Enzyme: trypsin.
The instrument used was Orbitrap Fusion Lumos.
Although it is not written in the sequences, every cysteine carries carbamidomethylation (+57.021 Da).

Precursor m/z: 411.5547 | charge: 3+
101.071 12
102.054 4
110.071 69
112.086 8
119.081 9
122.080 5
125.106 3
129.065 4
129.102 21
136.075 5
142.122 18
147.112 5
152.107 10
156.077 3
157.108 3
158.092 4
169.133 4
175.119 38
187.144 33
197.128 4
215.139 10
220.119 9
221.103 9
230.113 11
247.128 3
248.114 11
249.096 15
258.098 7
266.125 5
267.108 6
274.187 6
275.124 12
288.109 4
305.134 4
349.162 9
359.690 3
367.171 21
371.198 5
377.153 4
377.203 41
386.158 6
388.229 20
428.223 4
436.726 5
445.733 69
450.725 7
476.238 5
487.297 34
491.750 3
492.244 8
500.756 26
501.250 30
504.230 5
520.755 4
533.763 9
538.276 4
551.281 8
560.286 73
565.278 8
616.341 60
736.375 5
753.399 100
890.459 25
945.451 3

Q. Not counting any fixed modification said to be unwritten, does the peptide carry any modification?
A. No modifications to list.

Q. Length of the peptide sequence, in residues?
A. 10 amino acid residues.

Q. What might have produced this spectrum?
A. LTQHHEVNVR
Confidence in the match: very high

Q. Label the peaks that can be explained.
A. 101.071 immonium Q | 102.054 immonium E | 110.071 immonium H | 112.086 immonium R-NH3 | 157.108 y1-H2O | 158.092 y1-NH3 | 175.119 y1 | 187.144 a2 | 197.128 b2-H2O | 215.139 b2 | 230.113 TQ internal | 247.128 HH-CO internal | 249.096 HE-H2O internal | 266.125 QH internal | 267.108 HE internal | 274.187 y2 | 275.124 HH internal | 349.162 TQH-H2O internal | 367.171 TQH internal | 377.203 y6++ | 388.229 y3 | 436.726 y7-H2O++ | 445.733 y7++ | 487.297 y4 | 500.756 y8-H2O++ | 501.250 y8-NH3++ | 504.230 TQHH internal | 551.281 y9-H2O++ | 560.286 y9++ | 616.341 y5 | 736.375 y6-NH3 | 753.399 y6 | 890.459 y7

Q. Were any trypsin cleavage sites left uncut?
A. No, none.

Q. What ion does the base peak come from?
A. m/z 753.399 corresponds to y6, i.e. the last 6 residues (HEVNVR), charge 1+.

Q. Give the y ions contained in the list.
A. y1, y2, y3, y4, y5, y6, y7 and y9.

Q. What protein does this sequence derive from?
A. Histone H1t (H1-6, P22492), residues 192 to 201.